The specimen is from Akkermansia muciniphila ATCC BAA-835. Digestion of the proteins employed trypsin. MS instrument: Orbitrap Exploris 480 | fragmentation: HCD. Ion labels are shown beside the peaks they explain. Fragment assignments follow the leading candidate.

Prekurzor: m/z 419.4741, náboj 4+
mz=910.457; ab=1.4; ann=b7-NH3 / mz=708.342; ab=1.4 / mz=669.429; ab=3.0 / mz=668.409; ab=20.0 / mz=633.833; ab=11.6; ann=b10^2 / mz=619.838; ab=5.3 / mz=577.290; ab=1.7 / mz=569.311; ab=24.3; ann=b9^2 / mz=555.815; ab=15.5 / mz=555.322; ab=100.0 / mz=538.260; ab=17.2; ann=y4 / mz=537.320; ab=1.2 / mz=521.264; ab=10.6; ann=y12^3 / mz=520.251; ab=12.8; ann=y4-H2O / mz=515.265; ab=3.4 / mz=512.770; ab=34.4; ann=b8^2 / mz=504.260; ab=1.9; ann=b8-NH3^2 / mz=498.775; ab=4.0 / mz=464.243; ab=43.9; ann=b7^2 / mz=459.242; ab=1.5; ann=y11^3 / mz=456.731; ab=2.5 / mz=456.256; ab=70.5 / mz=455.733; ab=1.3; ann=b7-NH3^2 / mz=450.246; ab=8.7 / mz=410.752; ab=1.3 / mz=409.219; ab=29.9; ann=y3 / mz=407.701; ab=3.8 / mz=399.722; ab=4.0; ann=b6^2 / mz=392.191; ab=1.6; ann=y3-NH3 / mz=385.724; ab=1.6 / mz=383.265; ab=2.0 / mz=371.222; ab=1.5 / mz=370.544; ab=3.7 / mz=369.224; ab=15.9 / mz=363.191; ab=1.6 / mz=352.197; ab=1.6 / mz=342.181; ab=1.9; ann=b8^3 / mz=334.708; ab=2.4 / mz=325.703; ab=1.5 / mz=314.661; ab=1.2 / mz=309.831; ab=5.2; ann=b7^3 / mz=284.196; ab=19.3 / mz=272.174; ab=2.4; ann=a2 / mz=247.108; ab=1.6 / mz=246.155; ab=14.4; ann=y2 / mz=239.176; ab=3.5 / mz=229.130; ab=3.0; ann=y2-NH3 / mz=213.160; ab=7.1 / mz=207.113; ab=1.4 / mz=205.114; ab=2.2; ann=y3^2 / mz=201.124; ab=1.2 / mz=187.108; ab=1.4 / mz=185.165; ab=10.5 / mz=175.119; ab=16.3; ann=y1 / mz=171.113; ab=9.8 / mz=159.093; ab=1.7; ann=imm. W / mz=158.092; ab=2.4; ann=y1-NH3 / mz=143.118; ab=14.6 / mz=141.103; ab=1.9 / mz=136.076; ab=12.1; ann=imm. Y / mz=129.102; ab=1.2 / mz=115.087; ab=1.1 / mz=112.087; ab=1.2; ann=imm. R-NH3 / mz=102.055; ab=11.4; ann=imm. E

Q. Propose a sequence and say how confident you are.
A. LWGRREEPLEYAR, 99%
Likely interfering peptide: GLIVSPPR (2+), giving b2 171.11, b3 284.20, y3 369.22, b4 383.27, y4 456.26, y5 555.32, y6 668.41